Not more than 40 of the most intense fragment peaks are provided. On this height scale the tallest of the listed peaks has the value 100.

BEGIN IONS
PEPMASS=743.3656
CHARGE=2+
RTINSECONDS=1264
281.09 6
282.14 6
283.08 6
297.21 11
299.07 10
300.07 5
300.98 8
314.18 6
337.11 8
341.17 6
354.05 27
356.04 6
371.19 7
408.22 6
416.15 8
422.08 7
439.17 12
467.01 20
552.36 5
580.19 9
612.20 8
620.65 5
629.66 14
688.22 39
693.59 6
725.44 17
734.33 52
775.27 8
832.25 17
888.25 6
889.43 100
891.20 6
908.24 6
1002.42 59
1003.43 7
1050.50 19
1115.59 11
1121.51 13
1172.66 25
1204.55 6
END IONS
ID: QGQGLLGGSPGC(+57.02)GAAR (prob. 90%)
Calculated monoisotopic mass: 1484.7154 Da | Error: +0.8 ppm | Backbone bonds with an ion: 7 of 15 | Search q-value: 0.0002 | Observed mass: 1484.717 Da | Residues whose order the peaks leave open: Q1-Q3, P10-R16
Labelled peaks: {"b3-NH3": 297.21, "y3-H2O": 299.07, "b3": 314.18, "b4-NH3": 354.05, "b4": 371.19, "b5-NH3": 467.01, "b6-NH3": 580.19, "y7": 688.22, "precursor-H2O^2": 734.33, "y8": 775.27, "y9": 832.25, "y10": 889.43, "y11": 1002.42, "y11 M+1": 1003.43, "y12": 1115.59, "y13": 1172.66}

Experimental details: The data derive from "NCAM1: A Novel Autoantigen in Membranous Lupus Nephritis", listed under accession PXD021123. This sample is of Homo sapiens origin. The peptides result from digestion with trypsin. Mass spectrometer: Orbitrap Fusion Lumos. Fragment masses are of low resolution, good to about 0.5 m/z.